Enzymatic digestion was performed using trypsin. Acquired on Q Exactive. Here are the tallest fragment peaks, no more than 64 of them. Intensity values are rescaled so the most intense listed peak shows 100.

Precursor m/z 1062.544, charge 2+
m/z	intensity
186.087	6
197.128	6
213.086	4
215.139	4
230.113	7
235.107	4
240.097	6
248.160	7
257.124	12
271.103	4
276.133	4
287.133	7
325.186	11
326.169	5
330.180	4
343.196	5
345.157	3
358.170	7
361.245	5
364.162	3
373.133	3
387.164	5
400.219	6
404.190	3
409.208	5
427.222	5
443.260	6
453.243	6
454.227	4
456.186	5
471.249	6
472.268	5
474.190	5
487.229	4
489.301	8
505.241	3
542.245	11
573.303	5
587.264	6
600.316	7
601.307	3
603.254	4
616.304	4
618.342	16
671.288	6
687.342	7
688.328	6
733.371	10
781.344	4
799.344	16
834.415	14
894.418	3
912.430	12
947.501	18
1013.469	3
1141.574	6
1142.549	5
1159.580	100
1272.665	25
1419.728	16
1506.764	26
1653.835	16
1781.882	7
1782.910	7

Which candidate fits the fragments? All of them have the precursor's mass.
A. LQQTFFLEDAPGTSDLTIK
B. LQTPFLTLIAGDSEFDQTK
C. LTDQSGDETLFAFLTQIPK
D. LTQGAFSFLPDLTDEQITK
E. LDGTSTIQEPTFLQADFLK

D, i.e. LTQGAFSFLPDLTDEQITK. The b and y ions that match come to 4 for A, 3 for B, 1 for C, 17 for D and 0 for E.

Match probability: 99%
Labelled peaks: y(2) (248.160) | y(3) (361.245) | y(4) (489.301) | y(5) (618.342) | y(6) (733.371) | y(7) (834.415) | y(8) (947.501) | y(10) (1159.580) | y(11) (1272.665) | y(12) (1419.728) | y(14) (1653.835) | y(16) (1781.882) | b(2) (215.139) | b(3) (343.196) | b(4) (400.219) | b(5) (471.249) | b(14) (1506.764) | y(4)-NH3 (472.268) | y(10)-H2O (1141.574) | y(10)-NH3 (1142.549) | b(2)-H2O (197.128) | b(3)-H2O (325.186) | b(3)-NH3 (326.169) | b(5)-H2O (453.243) | b(5)-NH3 (454.227) | b(6)-H2O (600.316) | b(7)-H2O (687.342) | b(7)-NH3 (688.328) | a(5) (443.260) | internal-QG (186.087) | internal-PD (213.086) | internal-TQ (230.113) | internal-FS (235.107) | internal-QGA (257.124) | internal-GAF (276.133) | internal-TQG (287.133) | internal-TQGA (358.170) | internal-DEQ (373.133) | internal-QGAF (404.190) | internal-PDLTD (542.245) | internal-PDLTDE (671.288)